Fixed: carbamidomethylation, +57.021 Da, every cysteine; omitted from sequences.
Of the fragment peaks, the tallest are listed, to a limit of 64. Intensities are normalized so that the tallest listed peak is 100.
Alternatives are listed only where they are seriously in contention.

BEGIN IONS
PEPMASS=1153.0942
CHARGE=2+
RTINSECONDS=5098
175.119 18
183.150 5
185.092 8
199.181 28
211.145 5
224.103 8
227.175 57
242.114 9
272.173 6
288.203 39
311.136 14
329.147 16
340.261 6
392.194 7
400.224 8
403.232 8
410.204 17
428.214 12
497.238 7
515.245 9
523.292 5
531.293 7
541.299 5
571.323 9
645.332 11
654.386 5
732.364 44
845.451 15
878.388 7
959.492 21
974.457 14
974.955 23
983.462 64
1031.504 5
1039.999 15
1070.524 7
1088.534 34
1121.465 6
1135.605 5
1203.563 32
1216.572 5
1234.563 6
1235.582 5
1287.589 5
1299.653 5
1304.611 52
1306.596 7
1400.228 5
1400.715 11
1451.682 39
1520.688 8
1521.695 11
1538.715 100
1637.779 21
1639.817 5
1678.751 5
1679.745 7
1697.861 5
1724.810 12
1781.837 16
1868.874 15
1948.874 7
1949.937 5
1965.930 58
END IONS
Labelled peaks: {"y1 +R": 175.119, "y2 +L": 288.203, "y3 +D": 403.232, "y4 +Q": 531.293, "y5 +N": 645.332, "y6 +S": 732.364, "y7 +I": 845.451, "y8 +N": 959.492, "y9 +E": 1088.534, "y10 +D": 1203.563, "y11 +T": 1304.611, "y12 +F": 1451.682, "y13 +S": 1538.715, "y14 +V": 1637.779, "y15 +S": 1724.810, "y16 +G": 1781.837, "y17 +S": 1868.874, "y18 +P": 1965.930, "y18²⁺": 983.462, "y19²⁺ +L": 1039.999, "b2 +LL": 227.175, "b3 +L": 340.261, "y9-H2O": 1070.524, "y11-NH3": 1287.589, "y13-H2O": 1520.688, "y13-NH3": 1521.695, "y18-NH3": 1948.874, "y18-H2O²⁺": 974.457, "y18-NH3²⁺": 974.955, "a2": 199.181, "internal LP-CO": 183.150, "internal PS": 185.092, "internal LP": 211.145, "internal PSG-H2O": 224.103, "internal PSG": 242.114, "internal PSGS": 329.147, "internal PSGSV": 428.214, "internal PSGSVS": 515.245}
Best match: LLLPSGSVSFTDENISNQDLR (0.99)
PTMs: none; Monoisotopic mass: 2304.1598 Da; Backbone bonds with an ion: 19 of 20; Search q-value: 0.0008; Protein's organism: Homo sapiens; Measured neutral mass: 2304.174 Da; Specificity: one end was not made by the enzyme

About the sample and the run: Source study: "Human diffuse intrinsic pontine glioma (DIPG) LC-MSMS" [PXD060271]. This one is from Homo sapiens. Experimental condition: material: cells; extract: anti-Flag immunoprecipitation. Digest: trypsin. Peptides were fragmented with HCD and the spectra were recorded on Q Exactive HF.